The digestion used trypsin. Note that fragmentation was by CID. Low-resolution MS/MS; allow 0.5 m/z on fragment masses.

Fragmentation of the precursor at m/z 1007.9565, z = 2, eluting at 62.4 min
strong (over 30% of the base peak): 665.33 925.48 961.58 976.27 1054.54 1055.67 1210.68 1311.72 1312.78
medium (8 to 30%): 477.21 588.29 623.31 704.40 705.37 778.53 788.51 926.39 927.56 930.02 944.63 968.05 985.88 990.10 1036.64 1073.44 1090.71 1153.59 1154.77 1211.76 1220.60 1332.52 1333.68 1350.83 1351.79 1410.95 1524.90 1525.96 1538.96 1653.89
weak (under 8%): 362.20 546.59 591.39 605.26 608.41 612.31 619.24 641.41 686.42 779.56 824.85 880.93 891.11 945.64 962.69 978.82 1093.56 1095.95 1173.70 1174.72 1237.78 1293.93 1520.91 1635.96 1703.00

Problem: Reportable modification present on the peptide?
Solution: Yes, list oxidation on M1.

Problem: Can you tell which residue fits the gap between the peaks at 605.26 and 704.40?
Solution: The residue matching the gap of 99.14 is valine (V), residue mass 99.07.

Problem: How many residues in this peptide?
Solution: Its length is 18 residues.

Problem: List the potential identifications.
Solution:
#1 M(+15.99)VDENVTGVEFIGMNTDK - 0.99

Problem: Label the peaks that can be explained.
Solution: {"362.20": "b3+", "477.21": "y4+", "588.29": "b5-NH3+", "591.39": "y5-NH3+", "605.26": "b5+", "608.41": "y5+", "665.33": "y6+", "686.42": "b6-H2O+", "704.40": "b6+", "705.37": "b6+ 13C", "778.53": "y7+", "779.56": "y7+ 13C", "788.51": "b7-NH3+", "925.48": "y8+", "926.39": "y8+ 13C", "944.63": "b9-NH3+", "945.64": "b9-NH3+ 13C", "961.58": "b9+", "962.69": "b9+ 13C", "1036.64": "y9-H2O+", "1054.54": "y9+", "1055.67": "y9+ 13C", "1073.44": "b10-NH3+", "1090.71": "b10+", "1153.59": "y10+", "1210.68": "y11+", "1211.76": "y11+ 13C", "1220.60": "b11-NH3+", "1237.78": "b11+", "1311.72": "y12+", "1312.78": "y12+ 13C", "1333.68": "b12-NH3+", "1350.83": "b12+", "1351.79": "b12+ 13C", "1410.95": "y13+", "1520.91": "b14-H2O+", "1524.90": "y14+", "1525.96": "y14+ 13C", "1538.96": "b14+", "1653.89": "y15+"}

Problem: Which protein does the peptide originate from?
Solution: Cell division protein FtsZ (ftsZ, A0A1M5TTR4, Butyrivibrio fibrisolvens), residues 31 to 48.